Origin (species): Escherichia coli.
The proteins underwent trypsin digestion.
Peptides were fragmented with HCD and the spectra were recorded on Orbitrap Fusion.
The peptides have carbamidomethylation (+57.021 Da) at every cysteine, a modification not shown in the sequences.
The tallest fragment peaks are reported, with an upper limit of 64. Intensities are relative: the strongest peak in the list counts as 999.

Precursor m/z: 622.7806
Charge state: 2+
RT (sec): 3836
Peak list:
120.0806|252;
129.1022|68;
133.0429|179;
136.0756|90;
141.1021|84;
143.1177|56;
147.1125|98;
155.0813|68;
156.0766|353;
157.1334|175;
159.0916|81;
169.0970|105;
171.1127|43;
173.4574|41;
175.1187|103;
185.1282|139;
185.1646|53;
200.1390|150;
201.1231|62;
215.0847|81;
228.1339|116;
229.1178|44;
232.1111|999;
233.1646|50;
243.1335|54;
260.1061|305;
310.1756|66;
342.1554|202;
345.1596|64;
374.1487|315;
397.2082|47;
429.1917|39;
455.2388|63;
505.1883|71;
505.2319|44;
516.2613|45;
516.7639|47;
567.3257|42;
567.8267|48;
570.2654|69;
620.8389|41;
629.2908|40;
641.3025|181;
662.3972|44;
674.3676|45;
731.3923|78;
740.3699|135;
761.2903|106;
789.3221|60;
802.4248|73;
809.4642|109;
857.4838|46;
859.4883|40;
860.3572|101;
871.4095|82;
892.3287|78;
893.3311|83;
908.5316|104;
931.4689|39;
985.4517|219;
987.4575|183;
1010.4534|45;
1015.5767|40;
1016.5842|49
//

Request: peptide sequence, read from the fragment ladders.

Given a precursor m/z of 622.7806 and a charge of 2+, the neutral mass equals 1243.547 Da.

Series: y; read from: C-terminus; start: water plus a proton (19.018):
y1 156.0766: +137.0588 = H
y2 342.1554: +186.0788 = W
y3 455.2388: +113.0834 = L/I
y4 570.2654: +115.0266 = D
y5 641.3025: +71.0371 = A
y6 740.3699: +99.0674 = V
y7 871.4095: +131.0396 = M
y8 985.4517: +114.0422 = N
MH+ minus the last y ion: 259.10 = a gap that may be C(+57.02) + V, or M + Q (this step gives no order)

b ions read from the N-terminal end; the starting point is a proton (1.007):
b2 260.1061: +259.0988 = a gap that may be C(+57.02) + V, or M + Q (this step gives no order)
b3 374.1487: +114.0426 = N
b4 505.1883: +131.0396 = M

Putting the steps together: [259.0988 Da]NMVADLWH. This is not a full sequence. Mass does not tell L from I, so L stands for either.

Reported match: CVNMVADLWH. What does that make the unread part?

- C[Carbamidomethyl]V: calculated 259.099, observed 259.0988
Whole peptide: calculated 1243.548 Da, measured 1243.547.

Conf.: firm, 99%
Annotation:
m/z 133.04: a1
m/z 143.12: int VA-CO
m/z 156.08: y1
m/z 159.09: W immonium
m/z 171.11: int VA
m/z 201.12: int DL-CO
m/z 229.12: int DL
m/z 232.11: a2
m/z 260.11: b2
m/z 342.16: y2
m/z 345.16: int VNM
m/z 374.15: b3
m/z 455.24: y3
m/z 505.19: b4
m/z 570.27: y4
m/z 641.30: y5
m/z 740.37: y6
m/z 871.41: y7
m/z 985.45: y8